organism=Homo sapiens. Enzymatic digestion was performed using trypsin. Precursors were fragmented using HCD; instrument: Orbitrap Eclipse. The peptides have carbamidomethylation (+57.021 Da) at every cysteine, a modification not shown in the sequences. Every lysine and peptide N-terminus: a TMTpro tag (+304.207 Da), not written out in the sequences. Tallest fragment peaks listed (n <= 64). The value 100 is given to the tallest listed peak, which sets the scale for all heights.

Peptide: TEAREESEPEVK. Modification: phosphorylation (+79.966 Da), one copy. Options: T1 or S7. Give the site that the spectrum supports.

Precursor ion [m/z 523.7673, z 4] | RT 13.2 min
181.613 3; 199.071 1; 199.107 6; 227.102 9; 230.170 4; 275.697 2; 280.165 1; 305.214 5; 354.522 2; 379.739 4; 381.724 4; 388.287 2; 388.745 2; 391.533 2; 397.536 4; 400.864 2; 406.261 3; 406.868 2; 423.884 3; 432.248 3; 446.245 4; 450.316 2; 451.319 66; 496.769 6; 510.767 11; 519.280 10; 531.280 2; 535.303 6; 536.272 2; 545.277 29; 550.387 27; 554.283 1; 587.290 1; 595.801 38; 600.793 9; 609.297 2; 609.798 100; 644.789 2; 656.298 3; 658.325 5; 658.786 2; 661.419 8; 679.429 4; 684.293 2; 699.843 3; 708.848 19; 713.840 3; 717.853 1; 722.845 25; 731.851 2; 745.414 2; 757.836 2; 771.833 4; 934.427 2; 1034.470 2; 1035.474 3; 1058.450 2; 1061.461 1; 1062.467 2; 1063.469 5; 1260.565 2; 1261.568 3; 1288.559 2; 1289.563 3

Modification site S7, peptide TEAREES[Phospho]EPEVK. With the modification on S7 there is a fit to b5++ at 446.245, b6++ at 510.767 and b2 at 535.303; with it on T1 there is not.

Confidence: 99%
Peak annotations: y1 = 451.319, y2 = 550.387, y2++ = 275.697, y3 = 679.429, y4++ = 388.745, b1 = 406.261, b2 = 535.303, b4++ = 381.724, b5++ = 446.245, b6++ = 510.767, b8++ = 658.786, b10++ = 771.833, y3-H2O = 661.419, y4-H2O++ = 379.739, b4-NH3 = 745.414, b7-H3PO4++ = 545.277, b8-H3PO4++ = 609.798, b9-H3PO4++ = 658.325, b10-H3PO4++ = 722.845, EP-CO internal = 199.107, EP internal = 227.102, intact tag = 305.214